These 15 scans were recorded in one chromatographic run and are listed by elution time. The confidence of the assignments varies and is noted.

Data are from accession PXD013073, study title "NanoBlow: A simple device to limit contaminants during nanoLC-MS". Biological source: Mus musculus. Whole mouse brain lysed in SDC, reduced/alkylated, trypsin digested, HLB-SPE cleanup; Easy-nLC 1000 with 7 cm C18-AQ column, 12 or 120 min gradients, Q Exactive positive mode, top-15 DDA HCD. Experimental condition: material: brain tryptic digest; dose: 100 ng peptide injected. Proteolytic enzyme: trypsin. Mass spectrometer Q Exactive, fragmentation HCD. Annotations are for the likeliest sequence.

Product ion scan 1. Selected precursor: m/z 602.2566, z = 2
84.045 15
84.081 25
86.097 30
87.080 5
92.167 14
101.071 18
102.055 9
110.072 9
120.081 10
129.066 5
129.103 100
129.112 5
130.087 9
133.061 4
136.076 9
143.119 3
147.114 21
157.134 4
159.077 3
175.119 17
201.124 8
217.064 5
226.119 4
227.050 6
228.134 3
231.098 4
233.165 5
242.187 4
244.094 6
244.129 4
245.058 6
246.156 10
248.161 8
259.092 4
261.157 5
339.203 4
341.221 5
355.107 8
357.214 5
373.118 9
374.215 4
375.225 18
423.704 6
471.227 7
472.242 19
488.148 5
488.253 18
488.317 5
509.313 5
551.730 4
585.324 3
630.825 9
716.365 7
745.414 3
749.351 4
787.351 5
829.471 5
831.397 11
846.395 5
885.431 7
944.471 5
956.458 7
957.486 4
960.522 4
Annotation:
86.097 → imm L/I
101.071 → imm Q
488.253 → y4
175.119 → y1
84.045 → imm Q-NH3
831.397 → y7
246.156 → y2
373.118 → b3
355.107 → b3-H2O
716.365 → y6
471.227 → y4-NH3
245.058 → b2
227.050 → b2-H2O
217.064 → a2
488.148 → b4
129.112 → imm R
374.215 → y3
Shortlist:
1. C(+39.99)TQDDINQAR | moderate, 75%
Precursor neutral mass: 1202.499 Da

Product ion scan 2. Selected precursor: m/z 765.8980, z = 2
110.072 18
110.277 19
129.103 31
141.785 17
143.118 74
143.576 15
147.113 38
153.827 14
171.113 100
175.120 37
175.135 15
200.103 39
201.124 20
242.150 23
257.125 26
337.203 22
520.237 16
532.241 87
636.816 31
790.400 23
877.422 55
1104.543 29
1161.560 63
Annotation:
171.113 → b2
143.118 → a2
1161.560 → y12
877.422 → y9
200.103 → int(AQ)
147.113 → y1
129.103 → y1-H2O
636.816 → y13-NH3++
1104.543 → y11
257.125 → int(AQG)
790.400 → y8
242.150 → b3
201.124 → y2-NH3
Shortlist:
1. AVAQGNLSSADVQ(+0.98)AAK | moderate, 80%
Precursor neutral mass: 1529.781 Da

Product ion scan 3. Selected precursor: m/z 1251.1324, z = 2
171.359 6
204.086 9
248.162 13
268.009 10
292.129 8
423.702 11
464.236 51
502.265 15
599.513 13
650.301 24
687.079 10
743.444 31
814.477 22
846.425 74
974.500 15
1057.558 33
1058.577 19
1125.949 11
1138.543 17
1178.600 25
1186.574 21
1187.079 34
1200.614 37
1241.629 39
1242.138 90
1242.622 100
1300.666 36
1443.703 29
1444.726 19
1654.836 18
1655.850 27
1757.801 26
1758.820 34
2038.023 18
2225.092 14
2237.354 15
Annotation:
1242.138 → precursor-NH3++
846.425 → y8
464.236 → y4
1241.629 → precursor-H2O++
1200.614 → y11
1300.666 → b11
1187.079 → y21++ isotope
1057.558 → b9
743.444 → b6
1443.703 → y13
1655.850 → b14 isotope
1757.801 → y16
650.301 → y6
814.477 → b7
1186.574 → y21++
1654.836 → b14
502.265 → int(PYQL)
974.500 → y9
248.162 → y2
292.129 → int(YQ)
Shortlist:
1. KPYQLIAQDNEPEKPVADSETK isolated at M+1 | high, 85%
Elemental formula: C109H174N28O39
Precursor neutral mass: 2500.250 Da (M+1 peak)

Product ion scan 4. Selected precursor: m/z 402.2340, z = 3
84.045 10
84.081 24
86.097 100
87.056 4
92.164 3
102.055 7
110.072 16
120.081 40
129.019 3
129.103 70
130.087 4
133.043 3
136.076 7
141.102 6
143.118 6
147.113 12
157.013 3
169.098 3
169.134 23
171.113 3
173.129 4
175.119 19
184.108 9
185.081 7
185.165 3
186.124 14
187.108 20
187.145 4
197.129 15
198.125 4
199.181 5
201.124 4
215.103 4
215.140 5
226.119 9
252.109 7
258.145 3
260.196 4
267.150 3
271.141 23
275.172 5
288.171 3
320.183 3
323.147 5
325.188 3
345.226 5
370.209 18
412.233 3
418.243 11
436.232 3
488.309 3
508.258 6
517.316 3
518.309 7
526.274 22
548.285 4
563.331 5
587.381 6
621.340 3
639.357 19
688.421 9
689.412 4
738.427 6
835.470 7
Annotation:
86.097 → imm L/I
129.103 → y1-H2O
84.081 → imm K-NH3
526.274 → y4
639.357 → y5
370.209 → b4
147.113 → y1
418.243 → y7++
835.470 → y7
738.427 → y6
508.258 → y4-H2O
260.196 → y2
87.056 → imm N
130.087 → y1-NH3
621.340 → y5-H2O
320.183 → y5++
Shortlist:
1. ALNAPVLS(+79.97)VLK | high, 90%
Elemental formula: C52H94N13O17P
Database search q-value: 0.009
Precursor neutral mass: 1203.680 Da

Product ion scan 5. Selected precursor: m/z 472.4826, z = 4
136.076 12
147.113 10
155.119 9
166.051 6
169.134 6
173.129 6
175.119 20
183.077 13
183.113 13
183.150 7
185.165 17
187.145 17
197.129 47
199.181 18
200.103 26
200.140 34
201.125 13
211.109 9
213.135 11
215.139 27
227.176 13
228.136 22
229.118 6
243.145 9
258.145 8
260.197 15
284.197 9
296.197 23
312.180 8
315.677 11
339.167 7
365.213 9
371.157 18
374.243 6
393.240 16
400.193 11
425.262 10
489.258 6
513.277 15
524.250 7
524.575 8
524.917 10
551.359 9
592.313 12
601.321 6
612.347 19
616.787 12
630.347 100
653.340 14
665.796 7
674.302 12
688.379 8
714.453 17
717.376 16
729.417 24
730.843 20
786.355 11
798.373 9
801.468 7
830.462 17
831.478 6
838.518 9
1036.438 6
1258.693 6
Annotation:
200.103 → b2
175.119 → y1
730.843 → y12++
183.077 → b2-NH3
616.787 → y10++
213.135 → y3++
786.355 → y13-NH3++
425.262 → y3
798.373 → y6
312.180 → y2
665.796 → b12-NH3++
Shortlist:
1. AQVQLDSD(-18.01)HLEEDIHR | moderate, 65%
2. AQVQLDS(-18.01)DHLEEDIHR | very low, 15%
The peaks do not settle the modification site.
Precursor neutral mass: 1885.901 Da

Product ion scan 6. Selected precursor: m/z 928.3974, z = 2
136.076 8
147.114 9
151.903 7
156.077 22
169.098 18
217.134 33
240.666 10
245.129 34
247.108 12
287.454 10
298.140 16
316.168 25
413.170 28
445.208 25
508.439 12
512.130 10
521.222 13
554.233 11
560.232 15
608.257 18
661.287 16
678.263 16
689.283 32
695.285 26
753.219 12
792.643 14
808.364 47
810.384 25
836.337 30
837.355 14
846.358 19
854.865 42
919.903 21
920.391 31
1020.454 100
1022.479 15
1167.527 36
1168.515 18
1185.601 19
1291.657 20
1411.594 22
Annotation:
1020.454 → y9
808.364 → y7
854.865 → y15++
1167.527 → y10
245.129 → b2
217.134 → a2
689.283 → b6
836.337 → b7
413.170 → int(PAED)
695.285 → y6
316.168 → b3
445.208 → b4
1411.594 → y12
156.077 → y1
846.358 → y15-NH3++
169.098 → int(PA)
608.257 → y5
661.287 → a6
678.263 → y6-NH3
298.140 → int(PAE)
560.232 → b5
521.222 → y4
Shortlist:
1. FPAEDEFPDLSSHNNH | very high, 99%
Elemental formula: C81H110N22O29
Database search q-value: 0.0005
Precursor neutral mass: 1854.780 Da
Peptide ends: one end was not made by the enzyme

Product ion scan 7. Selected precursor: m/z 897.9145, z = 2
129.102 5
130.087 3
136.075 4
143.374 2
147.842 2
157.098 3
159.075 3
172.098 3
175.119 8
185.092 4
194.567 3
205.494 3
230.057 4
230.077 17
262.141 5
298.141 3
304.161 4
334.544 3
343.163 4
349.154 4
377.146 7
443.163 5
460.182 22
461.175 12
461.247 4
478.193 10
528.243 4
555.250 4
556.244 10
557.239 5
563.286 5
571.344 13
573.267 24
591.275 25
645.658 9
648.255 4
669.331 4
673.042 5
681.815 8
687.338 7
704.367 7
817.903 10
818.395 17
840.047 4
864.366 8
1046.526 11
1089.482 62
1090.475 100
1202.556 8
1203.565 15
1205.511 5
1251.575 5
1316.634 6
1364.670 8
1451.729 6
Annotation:
1203.565 → b11 isotope
1202.556 → b11
175.119 → y1
304.161 → y2
Shortlist:
1. MVTC(+57.02)VPASEQVGC(+57.02)AER isolated at M+1 | low, 50%
2. PSGSPSFWNRDEASTR isolated at M+1 | very low, 10%
Another sequence also explains some of the peaks.
Precursor neutral mass: 1793.814 Da (M+1 peak)

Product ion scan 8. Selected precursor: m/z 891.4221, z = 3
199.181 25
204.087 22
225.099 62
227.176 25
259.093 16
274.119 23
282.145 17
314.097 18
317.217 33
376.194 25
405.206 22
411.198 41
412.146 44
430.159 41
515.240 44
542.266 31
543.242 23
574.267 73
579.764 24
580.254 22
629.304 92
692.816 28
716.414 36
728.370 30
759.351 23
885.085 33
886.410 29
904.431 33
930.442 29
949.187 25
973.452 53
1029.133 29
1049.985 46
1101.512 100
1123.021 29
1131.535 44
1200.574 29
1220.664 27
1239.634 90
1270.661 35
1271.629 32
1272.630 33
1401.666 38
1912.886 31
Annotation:
1101.512 → y9
629.304 → y5
574.267 → b5
225.099 → b2
973.452 → y8
1049.985 → y18++
1131.535 → y19++
411.198 → b4
1272.630 → y11 isotope
1271.629 → y11
542.266 → y4
728.370 → y6
886.410 → y15++
1200.574 → y10
1123.021 → y19-NH3++
405.206 → y3
580.254 → b10++
259.093 → int(Q(+0.98)E)
Shortlist:
1. HSSVYPTQ(+0.98)EELEAVQNMVSHTER | high, 85%
2. HSSVYPTQEELEAVQNMVSHTER isolated at M+1 | very low, 5%
Either deamidation, or the instrument picked a heavier isotope.
Elemental formula: C112H174N32O42S
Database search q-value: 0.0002
Precursor neutral mass: 2671.244 Da

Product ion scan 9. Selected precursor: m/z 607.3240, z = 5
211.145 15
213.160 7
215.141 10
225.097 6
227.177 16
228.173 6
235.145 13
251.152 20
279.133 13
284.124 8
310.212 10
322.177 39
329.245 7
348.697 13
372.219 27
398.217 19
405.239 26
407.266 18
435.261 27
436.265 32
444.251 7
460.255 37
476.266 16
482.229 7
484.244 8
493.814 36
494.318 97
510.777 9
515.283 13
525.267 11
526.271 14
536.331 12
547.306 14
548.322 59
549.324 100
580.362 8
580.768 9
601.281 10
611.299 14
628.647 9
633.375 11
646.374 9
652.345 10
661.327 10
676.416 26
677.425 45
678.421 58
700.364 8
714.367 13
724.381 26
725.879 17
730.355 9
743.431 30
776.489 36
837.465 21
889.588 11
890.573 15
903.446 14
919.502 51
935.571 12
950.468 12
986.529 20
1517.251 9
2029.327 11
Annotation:
919.502 → y9
460.255 → y9++
724.381 → b6
837.465 → b7
725.879 → y14++
227.177 → b2
611.299 → b5
515.283 → y5
652.345 → y6
510.777 → y10++
484.244 → y14+++
444.251 → y4
Shortlist:
1. LLSHC(+57.02)LLVTLASHHPADFTPAVHASLD(-18.01)K | very low, 30%
2. LLSHC(+57.02)LLVTLASHHPADFTPAVHAS(-18.01)LDK | very low, 10%
The peaks do not settle the modification site.
Precursor neutral mass: 3031.584 Da

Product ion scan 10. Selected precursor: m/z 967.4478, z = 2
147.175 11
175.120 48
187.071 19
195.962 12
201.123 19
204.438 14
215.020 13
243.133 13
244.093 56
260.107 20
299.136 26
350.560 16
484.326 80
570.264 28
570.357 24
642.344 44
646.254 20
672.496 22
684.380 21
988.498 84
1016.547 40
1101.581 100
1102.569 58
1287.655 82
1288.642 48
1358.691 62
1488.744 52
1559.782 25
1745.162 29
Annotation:
1101.581 → y9
988.498 → y8
1287.655 → y10
484.326 → y4
1358.691 → y11
244.093 → b3
175.120 → y1
646.254 → b7
260.107 → int(AGM)
187.071 → b2
Shortlist:
1. DAGMAEAWLC(+57.02)SQEPLVR isolated at M+1 | moderate, 80%
Precursor neutral mass: 1932.881 Da (M+1 peak)

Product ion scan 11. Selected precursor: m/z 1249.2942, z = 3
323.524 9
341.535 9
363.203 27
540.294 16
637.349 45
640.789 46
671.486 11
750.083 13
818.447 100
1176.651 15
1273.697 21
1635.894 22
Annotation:
818.447 → y18++
637.349 → y14++
363.203 → int(PPPA)
1635.894 → y18
1273.697 → y14
540.294 → y12++
1176.651 → y13
Shortlist:
1. SNALYQDTLPEEDTDGFVIPPPAPPPPPGSAQAGVAK isolated at M+2 | low, 45%
2. SN(+0.98)ALYQDTLPEEDTDGFVIPPPAPPPPPGSAQAGVAK isolated at M+1 | very low, 10%
Either deamidation, or the instrument picked a heavier isotope.
Precursor neutral mass: 3744.861 Da (M+2 peak)

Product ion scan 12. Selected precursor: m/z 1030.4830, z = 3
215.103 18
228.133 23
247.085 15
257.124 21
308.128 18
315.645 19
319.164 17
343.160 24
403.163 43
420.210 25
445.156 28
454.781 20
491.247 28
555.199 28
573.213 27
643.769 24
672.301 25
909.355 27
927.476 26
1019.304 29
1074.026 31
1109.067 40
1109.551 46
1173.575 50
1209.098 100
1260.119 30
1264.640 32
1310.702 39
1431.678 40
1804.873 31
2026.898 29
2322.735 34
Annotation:
1209.098 → y23++
1173.575 → y22++
1109.551 → y11-H2O
1109.067 → y21++
1804.873 → y17
491.247 → y5
445.156 → int(VDDD)
555.199 → b6-H2O
573.213 → b6
420.210 → y4
343.160 → b4
228.133 → b3
215.103 → int(VD)
319.164 → y3
Shortlist:
1. GAVDDDVAEADIISTVEFNHSGELLATGDK isolated at M+1 | moderate, 80%
Precursor neutral mass: 3088.427 Da (M+1 peak)

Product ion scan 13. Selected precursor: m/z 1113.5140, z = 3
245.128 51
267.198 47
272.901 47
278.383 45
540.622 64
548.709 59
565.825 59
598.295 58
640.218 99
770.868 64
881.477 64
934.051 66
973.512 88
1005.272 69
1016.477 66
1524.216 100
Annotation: -
Shortlist: no confident match
Precursor neutral mass: 3337.520 Da

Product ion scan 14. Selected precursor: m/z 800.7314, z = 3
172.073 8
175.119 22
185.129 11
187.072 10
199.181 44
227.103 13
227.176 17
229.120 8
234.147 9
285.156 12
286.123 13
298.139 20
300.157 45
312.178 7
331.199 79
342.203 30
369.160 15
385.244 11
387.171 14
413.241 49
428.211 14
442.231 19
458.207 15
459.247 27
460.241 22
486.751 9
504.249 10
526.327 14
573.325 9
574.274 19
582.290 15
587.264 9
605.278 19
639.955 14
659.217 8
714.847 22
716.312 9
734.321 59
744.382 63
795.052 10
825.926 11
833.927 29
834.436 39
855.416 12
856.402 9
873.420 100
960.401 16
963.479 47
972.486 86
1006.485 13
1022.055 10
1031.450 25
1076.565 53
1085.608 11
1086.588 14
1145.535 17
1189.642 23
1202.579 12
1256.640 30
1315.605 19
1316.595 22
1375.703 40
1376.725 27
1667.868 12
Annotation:
873.420 → y7
972.486 → y8
744.382 → y6
734.321 → b7
963.479 → y17-NH3++
300.157 → int(EGL)
834.436 → y15++ isotope
1256.640 → y11
342.203 → int(LVE)
833.927 → y15++
459.247 → y3
1031.450 → b10
175.119 → y1
298.139 → int(PEA)
574.274 → y4
605.278 → b6
1315.605 → b13
582.290 → int(PEALGN)
458.207 → b5
369.160 → b4-H2O
387.171 → b4
428.211 → y7-H2O++
227.103 → int(EP)
286.123 → b3
855.416 → y7-H2O
285.156 → int(LGN)
185.129 → int(AL)
795.052 → precursor-NH3+++
187.072 → int(EG)
716.312 → b7-H2O
587.264 → b6-H2O
856.402 → y7-NH3
486.751 → y8++
172.073 → int(GN)
229.120 → int(VE)
312.178 → y2
Shortlist:
1. PGMTAFEPEALGNLVEGLDFHR | very high, 99%
Elemental formula: C107H162N28O33S
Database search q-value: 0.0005
Precursor neutral mass: 2399.172 Da
Peptide ends: one end was not made by the enzyme

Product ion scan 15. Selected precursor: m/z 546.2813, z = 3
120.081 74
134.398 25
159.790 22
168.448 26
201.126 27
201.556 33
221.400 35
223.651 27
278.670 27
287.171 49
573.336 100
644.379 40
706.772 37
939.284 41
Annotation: -
Shortlist: no reliable match
Precursor neutral mass: 1635.822 Da